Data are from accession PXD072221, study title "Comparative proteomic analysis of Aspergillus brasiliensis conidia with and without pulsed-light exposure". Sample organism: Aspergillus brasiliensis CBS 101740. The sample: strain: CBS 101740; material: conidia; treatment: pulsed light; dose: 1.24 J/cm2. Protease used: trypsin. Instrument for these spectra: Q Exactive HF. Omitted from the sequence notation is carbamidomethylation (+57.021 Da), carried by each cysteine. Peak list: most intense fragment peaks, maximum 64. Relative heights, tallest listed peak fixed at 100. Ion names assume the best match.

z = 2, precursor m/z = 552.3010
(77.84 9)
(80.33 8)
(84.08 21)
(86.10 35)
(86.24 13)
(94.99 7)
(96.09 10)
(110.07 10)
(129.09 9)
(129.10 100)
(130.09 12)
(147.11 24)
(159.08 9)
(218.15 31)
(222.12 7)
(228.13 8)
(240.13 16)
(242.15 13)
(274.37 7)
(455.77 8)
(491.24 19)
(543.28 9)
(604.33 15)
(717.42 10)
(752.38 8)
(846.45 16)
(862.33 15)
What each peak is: 147.11 [y1 +K]; 218.15 [y2 +A]; 491.24 [y5 +GTD]; 604.33 [y6 +L]; 717.42 [y7 +L]; 846.45 [y8 +E]; 129.10 [y1-18]; 130.09 [y1-17]; 240.13 [b2-18]; 84.08 [imm K-17]; 86.10 [imm L/I]
Peptide: EKELLGTDAK
Assignment confidence: 99%
Other possibilities: none found
Modified residues: none
Molecular formula: C47H82N12O18
Calculated mass: 1102.5870 Da
Precursor error: +0.4 ppm
Matched intensity: 67%
Cleavages seen: 6 of 9
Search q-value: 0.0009
Source protein: NADH dehydrogenase [ubiquinone] 1 alpha subcomplex subunit 13 (ASPBRDRAFT_43482, A0A1L9UKN1)
Position in protein: 89-98
Species: Aspergillus brasiliensis